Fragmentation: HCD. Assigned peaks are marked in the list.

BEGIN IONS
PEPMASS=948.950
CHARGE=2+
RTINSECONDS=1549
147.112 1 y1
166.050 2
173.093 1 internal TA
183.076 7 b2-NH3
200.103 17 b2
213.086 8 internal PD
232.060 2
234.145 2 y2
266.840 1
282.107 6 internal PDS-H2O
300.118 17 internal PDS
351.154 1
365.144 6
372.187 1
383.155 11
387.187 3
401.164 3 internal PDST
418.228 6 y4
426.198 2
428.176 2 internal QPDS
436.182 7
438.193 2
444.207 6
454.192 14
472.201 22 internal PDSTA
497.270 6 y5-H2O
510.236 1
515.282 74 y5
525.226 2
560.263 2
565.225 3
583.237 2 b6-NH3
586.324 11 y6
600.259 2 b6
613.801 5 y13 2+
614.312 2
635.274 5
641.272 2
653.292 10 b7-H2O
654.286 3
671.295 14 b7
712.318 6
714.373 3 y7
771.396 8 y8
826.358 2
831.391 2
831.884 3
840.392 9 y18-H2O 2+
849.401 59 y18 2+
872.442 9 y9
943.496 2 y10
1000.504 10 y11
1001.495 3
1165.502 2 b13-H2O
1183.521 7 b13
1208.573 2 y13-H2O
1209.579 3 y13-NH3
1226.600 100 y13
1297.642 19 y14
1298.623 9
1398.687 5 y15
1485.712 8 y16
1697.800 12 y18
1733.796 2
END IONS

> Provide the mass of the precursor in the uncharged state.
The calculation (m/z − 1.00728) × 2 returns 1895.885 Da.

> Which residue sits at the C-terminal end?
Lysine [K].

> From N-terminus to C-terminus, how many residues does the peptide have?
20 residues.

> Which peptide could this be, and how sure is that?
AQPDSTAPEGATGQAPPSSK
Estimated confidence: 0.99

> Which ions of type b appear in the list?
b2, b6, b7 and b13.

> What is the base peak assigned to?
The signal at m/z 1226.600 is annotated y13: the last 13 residues (PEGATGQAPPSSK), charge 1+.

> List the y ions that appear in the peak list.
y1, y2, y4, y5, y6, y7, y8, y9, y10, y11, y13, y14, y15, y16 and y18.